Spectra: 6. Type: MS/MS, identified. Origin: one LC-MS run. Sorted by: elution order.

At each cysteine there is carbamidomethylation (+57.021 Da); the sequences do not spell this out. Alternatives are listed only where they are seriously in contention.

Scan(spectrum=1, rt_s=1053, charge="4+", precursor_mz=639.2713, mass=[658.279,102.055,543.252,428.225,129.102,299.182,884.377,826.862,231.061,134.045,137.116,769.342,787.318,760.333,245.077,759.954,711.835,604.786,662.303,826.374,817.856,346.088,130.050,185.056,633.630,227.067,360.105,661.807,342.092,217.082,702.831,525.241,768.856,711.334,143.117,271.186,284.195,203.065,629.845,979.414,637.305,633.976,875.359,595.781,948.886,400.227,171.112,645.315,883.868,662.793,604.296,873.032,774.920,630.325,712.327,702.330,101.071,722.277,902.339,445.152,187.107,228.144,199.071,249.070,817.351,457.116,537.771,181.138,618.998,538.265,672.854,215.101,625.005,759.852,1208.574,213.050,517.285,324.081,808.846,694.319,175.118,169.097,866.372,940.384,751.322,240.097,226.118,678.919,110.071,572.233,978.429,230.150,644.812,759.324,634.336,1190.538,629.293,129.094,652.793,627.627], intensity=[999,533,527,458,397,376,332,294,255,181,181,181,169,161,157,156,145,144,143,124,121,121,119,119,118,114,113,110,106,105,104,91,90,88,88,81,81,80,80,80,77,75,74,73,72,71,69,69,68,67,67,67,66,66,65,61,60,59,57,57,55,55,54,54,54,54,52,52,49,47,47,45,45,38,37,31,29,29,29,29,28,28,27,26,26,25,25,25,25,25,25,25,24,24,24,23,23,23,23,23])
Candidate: RAAEDDEDDDVDTKKQ[Deamidated]KTDEDD
Estimated probability: 0.99
Precursor error: +3.4 ppm | Share of listed intensity explained: 64% | Precursor neutral mass: 2553.056 Da
Labelled peaks:
| m/z | ion |
|---|---|
| 134.05 | y1 |
| 249.07 | y2 |
| 722.28 | y6 |
| 979.41 | y8 |
| 1208.57 | y10 |
| 604.79 | y10^2 |
| 662.30 | y11^2 |
| 711.84 | y12^2 |
| 769.34 | y13^2 |
| 826.86 | y14^2 |
| 884.38 | y15^2 |
| 948.89 | y16^2 |
| 228.14 | b2 |
| 299.18 | b3 |
| 428.23 | b4 |
| 543.25 | b5 |
| 658.28 | b6 |
| 787.32 | b7 |
| 902.34 | b8 |
| 231.06 | y2-H2O |
| 360.11 | y3-H2O |
| 1190.54 | y10-H2O |
| 595.78 | y10-H2O^2 |
| 702.83 | y12-H2O^2 |
| 760.33 | y13-H2O^2 |
| 817.86 | y14-H2O^2 |
| 875.36 | y15-H2O^2 |
| 940.38 | y16-NH3^2 |
| 525.24 | b5-H2O |
| 271.19 | a3 |
| 400.23 | a4 |
| 759.32 | a7 |
| 187.11 | internal DV-CO |
| 199.07 | internal DT-H2O |
| 215.10 | internal DV |
| 217.08 | internal DT |
| 227.07 | internal ED-H2O |
| 230.15 | internal TK |
| 245.08 | internal ED |
| 346.09 | internal DDD |
| 102.06 | imm E |

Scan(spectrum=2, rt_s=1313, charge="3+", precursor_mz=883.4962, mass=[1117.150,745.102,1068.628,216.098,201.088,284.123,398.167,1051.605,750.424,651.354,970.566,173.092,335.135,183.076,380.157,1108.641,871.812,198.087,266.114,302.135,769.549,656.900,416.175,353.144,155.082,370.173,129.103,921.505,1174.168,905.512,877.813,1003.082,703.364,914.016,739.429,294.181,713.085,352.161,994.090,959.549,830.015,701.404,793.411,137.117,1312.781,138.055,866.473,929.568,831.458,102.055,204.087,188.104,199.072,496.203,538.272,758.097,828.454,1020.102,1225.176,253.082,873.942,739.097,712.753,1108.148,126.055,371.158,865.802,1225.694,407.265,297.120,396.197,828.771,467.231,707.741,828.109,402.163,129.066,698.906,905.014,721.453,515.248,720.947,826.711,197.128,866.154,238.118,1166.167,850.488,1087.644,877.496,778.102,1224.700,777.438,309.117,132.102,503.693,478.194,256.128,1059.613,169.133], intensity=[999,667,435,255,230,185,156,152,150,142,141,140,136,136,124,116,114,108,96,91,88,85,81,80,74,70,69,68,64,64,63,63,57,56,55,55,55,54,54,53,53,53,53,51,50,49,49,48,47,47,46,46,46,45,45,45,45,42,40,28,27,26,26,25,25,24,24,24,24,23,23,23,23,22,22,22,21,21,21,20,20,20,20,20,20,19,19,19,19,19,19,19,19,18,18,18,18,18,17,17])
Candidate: EATNPPVIQEEKPKKKKKAQEDL
Estimated probability: 0.99
Precursor error: +4.6 ppm | Share of listed intensity explained: 54% | Precursor neutral mass: 2647.467 Da
Labelled peaks:
| m/z | ion |
|---|---|
| 132.10 | y1 |
| 703.36 | y6 |
| 831.46 | y7 |
| 959.55 | y8 |
| 1087.64 | y9 |
| 1312.78 | y11 |
| 656.90 | y11^2 |
| 720.95 | y12^2 |
| 914.02 | y15^2 |
| 970.57 | y16^2 |
| 1020.10 | y17^2 |
| 1068.63 | y18^2 |
| 1117.15 | y19^2 |
| 1174.17 | y20^2 |
| 1224.70 | y21^2 |
| 201.09 | b2 |
| 302.14 | b3 |
| 416.18 | b4 |
| 905.01 | y15-H2O^2 |
| 905.51 | y15-NH3^2 |
| 1059.61 | y18-H2O^2 |
| 1108.15 | y19-H2O^2 |
| 1108.64 | y19-NH3^2 |
| 183.08 | b2-H2O |
| 284.12 | b3-H2O |
| 398.17 | b4-H2O |
| 496.20 | b5-NH3 |
| 102.06 | a1 |
| 173.09 | a2 |
| 877.50 | precursor-H2O^3 |
| 877.81 | precursor-NH3^3 |
| 169.13 | internal PV-CO |
| 188.10 | internal TN-CO |
| 197.13 | internal PV |
| 198.09 | internal TN-H2O |
| 216.10 | internal TN |
| 294.18 | internal PPV |
| 407.27 | internal PPVI |
| 515.25 | internal QEEK |
| 721.45 | y12^2 isotope |

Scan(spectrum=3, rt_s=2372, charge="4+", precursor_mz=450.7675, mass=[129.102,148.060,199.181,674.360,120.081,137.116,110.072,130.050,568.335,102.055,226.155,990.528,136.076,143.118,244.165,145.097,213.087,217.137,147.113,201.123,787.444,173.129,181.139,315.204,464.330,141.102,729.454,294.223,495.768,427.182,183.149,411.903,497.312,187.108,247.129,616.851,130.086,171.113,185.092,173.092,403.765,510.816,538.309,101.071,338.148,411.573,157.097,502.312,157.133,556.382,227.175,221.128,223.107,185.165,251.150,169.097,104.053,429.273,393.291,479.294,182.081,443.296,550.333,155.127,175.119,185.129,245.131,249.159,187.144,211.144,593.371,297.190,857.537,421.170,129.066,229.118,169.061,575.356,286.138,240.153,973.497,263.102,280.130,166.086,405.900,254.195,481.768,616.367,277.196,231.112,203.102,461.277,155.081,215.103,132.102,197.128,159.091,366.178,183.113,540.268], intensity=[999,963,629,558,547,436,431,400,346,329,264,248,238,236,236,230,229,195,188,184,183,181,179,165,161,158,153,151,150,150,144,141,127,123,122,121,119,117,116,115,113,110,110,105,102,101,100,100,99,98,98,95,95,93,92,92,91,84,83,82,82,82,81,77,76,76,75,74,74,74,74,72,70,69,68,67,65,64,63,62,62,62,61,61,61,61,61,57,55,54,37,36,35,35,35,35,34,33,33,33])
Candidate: APKVTAPDVDLHLKAPK
Estimated probability: 0.99
Precursor error: +5.8 ppm | Share of listed intensity explained: 28% | Precursor neutral mass: 1799.041 Da
Labelled peaks:
| m/z | ion |
|---|---|
| 147.11 | y1 |
| 244.17 | y2 |
| 315.20 | y3 |
| 443.30 | y4 |
| 556.38 | y5 |
| 403.77 | y7^2 |
| 461.28 | y8^2 |
| 510.82 | y9^2 |
| 616.85 | y11^2 |
| 411.57 | y11^3 |
| 169.10 | b2 |
| 297.19 | b3 |
| 497.31 | b5 |
| 249.16 | b5^2 |
| 568.34 | b6 |
| 129.10 | y1-H2O |
| 130.09 | y1-NH3 |
| 226.16 | y2-H2O |
| 479.29 | b5-H2O |
| 240.15 | b5-H2O^2 |
| 550.33 | b6-H2O |
| 141.10 | a2 |
| 110.07 | imm H |

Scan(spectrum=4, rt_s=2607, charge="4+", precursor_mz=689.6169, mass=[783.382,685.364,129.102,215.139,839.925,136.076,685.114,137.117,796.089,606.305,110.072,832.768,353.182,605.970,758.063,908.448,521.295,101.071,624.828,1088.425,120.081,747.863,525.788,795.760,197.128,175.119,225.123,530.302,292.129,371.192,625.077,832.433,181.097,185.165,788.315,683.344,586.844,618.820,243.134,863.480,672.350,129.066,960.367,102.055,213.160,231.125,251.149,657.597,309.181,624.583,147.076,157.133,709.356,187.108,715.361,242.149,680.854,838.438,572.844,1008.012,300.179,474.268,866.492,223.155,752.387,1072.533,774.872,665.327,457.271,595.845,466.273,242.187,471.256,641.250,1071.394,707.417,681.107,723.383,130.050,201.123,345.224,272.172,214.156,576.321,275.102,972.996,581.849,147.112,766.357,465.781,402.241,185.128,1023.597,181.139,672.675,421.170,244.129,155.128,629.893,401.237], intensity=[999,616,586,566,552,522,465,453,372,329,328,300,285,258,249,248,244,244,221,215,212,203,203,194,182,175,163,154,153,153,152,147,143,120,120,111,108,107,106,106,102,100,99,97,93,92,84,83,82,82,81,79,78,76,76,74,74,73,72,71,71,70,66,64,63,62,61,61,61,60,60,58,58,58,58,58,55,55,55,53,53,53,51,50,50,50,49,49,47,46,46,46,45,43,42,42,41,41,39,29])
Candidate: EIQLKEAKHIAEEADRKYEEVAR
Estimated probability: 0.99
Precursor error: +3.1 ppm | Share of listed intensity explained: 60% | Precursor neutral mass: 2754.438 Da
Labelled peaks:
| m/z | ion |
|---|---|
| 175.12 | y1 |
| 345.22 | y3 |
| 474.27 | y4 |
| 525.79 | y8^2 |
| 618.82 | y10^2 |
| 683.34 | y11^2 |
| 747.86 | y12^2 |
| 783.38 | y13^2 |
| 839.93 | y14^2 |
| 908.45 | y15^2 |
| 605.97 | y15^3 |
| 1008.01 | y17^2 |
| 672.35 | y17^3 |
| 1072.53 | y18^2 |
| 715.36 | y18^3 |
| 758.06 | y19^3 |
| 795.76 | y20^3 |
| 838.44 | y21^3 |
| 243.13 | b2 |
| 371.19 | b3 |
| 595.85 | b10^2 |
| 774.87 | y13-NH3^2 |
| 225.12 | b2-H2O |
| 353.18 | b3-H2O |
| 466.27 | b4-H2O |
| 530.30 | b9-H2O^2 |
| 586.84 | b10-H2O^2 |
| 102.06 | a1 |
| 215.14 | a2 |
| 685.11 | precursor-H2O^4 |
| 685.36 | precursor-NH3^4 |
| 157.13 | internal IA-CO |
| 185.13 | internal IA |
| 214.16 | internal IQ-CO |
| 223.16 | internal HI-CO |
| 242.15 | internal IQ |
| 242.19 | internal LK |
| 251.15 | internal HI |
| 101.07 | imm Q |
| 110.07 | imm H |
| 136.08 | imm Y |
| 606.31 | y15^3 isotope |
| 796.09 | y20^3 isotope |

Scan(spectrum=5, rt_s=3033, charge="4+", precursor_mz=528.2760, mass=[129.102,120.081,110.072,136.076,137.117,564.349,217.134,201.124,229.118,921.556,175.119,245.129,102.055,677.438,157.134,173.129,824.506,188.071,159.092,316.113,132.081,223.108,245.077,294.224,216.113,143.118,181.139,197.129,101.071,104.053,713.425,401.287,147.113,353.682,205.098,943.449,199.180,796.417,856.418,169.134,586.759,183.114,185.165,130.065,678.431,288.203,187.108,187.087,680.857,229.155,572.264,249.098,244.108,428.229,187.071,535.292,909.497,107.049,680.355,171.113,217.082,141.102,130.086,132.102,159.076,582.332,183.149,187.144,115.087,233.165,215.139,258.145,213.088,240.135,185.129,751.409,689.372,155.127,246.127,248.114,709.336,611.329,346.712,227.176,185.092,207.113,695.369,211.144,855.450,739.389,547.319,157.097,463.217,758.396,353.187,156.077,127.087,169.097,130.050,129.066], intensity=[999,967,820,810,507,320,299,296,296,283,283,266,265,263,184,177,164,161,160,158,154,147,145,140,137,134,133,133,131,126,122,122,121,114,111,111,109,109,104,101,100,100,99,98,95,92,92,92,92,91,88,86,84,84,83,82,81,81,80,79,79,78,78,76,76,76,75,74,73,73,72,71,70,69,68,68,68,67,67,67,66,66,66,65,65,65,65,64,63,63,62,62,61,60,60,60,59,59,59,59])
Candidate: QHKDELN[Deamidated]ADHPFIYIIR
Estimated probability: 0.98
Precursor error: +5.0 ppm | Share of listed intensity explained: 34% | Precursor neutral mass: 2109.075 Da
Labelled peaks:
| m/z | ion |
|---|---|
| 175.12 | y1 |
| 288.20 | y2 |
| 401.29 | y3 |
| 564.35 | y4 |
| 677.44 | y5 |
| 824.51 | y6 |
| 921.56 | y7 |
| 680.36 | y11^2 |
| 547.32 | y4-NH3 |
| 248.11 | b2-H2O |
| 249.10 | b2-NH3 |
| 586.76 | b10-NH3^2 |
| 101.07 | a1 |
| 102.06 | imm E |
| 110.07 | imm H |
| 120.08 | imm F |
| 136.08 | imm Y |
| 680.86 | y11^2 isotope |

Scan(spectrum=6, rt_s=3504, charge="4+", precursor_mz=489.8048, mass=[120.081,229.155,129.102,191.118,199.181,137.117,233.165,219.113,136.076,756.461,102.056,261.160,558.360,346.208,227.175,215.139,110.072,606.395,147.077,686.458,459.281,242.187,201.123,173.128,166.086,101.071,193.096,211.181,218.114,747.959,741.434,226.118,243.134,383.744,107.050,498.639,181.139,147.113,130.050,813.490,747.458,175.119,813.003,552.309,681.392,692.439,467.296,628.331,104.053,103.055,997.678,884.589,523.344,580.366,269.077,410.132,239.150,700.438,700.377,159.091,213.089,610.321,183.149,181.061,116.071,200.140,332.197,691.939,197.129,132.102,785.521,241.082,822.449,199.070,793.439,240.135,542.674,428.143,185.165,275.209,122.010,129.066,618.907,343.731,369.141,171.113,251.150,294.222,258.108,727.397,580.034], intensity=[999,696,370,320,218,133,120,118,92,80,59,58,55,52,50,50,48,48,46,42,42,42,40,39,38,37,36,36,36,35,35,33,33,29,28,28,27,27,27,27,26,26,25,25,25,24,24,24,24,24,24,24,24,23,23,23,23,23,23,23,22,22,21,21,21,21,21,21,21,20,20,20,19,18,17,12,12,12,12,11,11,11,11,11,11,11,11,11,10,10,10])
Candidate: AFLIEEQKIVVKVLKAQ
Estimated probability: 0.99
Precursor error: +4.2 ppm | Share of listed intensity explained: 41% | Precursor neutral mass: 1955.190 Da
Labelled peaks:
| m/z | ion |
|---|---|
| 147.08 | y1 |
| 218.11 | y2 |
| 346.21 | y3 |
| 558.36 | y5 |
| 686.46 | y6 |
| 343.73 | y6^2 |
| 785.52 | y7 |
| 884.59 | y8 |
| 997.68 | y9 |
| 691.94 | y12^2 |
| 756.46 | y13^2 |
| 813.00 | y14^2 |
| 580.03 | y15^3 |
| 219.11 | b2 |
| 332.20 | b3 |
| 580.37 | b15^3 |
| 129.07 | y1-H2O |
| 130.05 | y1-NH3 |
| 618.91 | y11-NH3^2 |
| 747.46 | y13-H2O^2 |
| 191.12 | a2 |
| 101.07 | imm Q |
| 102.06 | imm E |
| 120.08 | imm F |
| 692.44 | y12^2 isotope |
| 747.96 | y13-H2O^2 isotope |

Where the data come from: This sample is of Homo sapiens origin. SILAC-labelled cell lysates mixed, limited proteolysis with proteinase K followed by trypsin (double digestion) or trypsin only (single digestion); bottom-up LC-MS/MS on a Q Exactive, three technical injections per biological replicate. Sample conditions: material: cell lysate; method: SILAC, Q Exactive; silac pair: MCF-10A vs MCF-7. Fragmentation | HCD.